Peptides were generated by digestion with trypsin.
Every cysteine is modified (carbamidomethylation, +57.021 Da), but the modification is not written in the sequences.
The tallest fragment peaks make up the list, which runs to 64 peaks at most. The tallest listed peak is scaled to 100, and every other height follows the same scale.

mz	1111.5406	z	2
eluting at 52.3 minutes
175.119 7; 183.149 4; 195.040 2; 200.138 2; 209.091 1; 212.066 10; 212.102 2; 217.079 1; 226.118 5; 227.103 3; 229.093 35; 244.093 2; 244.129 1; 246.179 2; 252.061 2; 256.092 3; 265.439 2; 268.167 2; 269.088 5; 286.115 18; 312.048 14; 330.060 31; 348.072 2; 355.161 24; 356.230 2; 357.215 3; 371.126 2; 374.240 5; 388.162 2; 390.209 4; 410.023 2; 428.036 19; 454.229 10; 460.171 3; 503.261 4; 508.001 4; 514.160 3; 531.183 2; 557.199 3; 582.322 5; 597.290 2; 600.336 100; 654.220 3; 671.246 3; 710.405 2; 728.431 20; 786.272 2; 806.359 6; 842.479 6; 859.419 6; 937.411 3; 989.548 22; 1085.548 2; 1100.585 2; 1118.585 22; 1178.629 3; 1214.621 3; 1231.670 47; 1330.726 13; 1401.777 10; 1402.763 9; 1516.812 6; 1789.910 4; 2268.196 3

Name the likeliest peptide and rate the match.
NNGFDGTDAVLEFNKPEQVK (99%)

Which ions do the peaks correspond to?
m/z 246.179: y2
m/z 374.240: y3
m/z 600.336: y5
m/z 728.431: y6
m/z 842.479: y7
m/z 989.548: y8
m/z 1118.585: y9
m/z 1231.670: y10
m/z 1401.777: y12
m/z 1516.812: y13
m/z 1789.910: y16
m/z 229.093: b2
m/z 286.115: b3
m/z 356.230: y3-H2O
m/z 357.215: y3-NH3
m/z 582.322: y5-H2O
m/z 1100.585: y9-H2O
m/z 212.066: b2-NH3
m/z 269.088: b3-NH3
m/z 531.183: b5-NH3
m/z 209.091: internal PE-H2O
m/z 227.103: internal PE
m/z 355.161: internal PEQ
m/z 454.229: internal PEQV

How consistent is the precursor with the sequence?
The mass error is +0.7 ppm, as the calculated m/z is 1111.5398.

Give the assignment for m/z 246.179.
Peak m/z 246.179 -> y2: the last 2 residues (VK), charge 1+.

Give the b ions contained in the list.
b2 and b3.

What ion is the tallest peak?
The signal at m/z 600.336 corresponds to y5, namely the last 5 residues (PEQVK), charge 1+.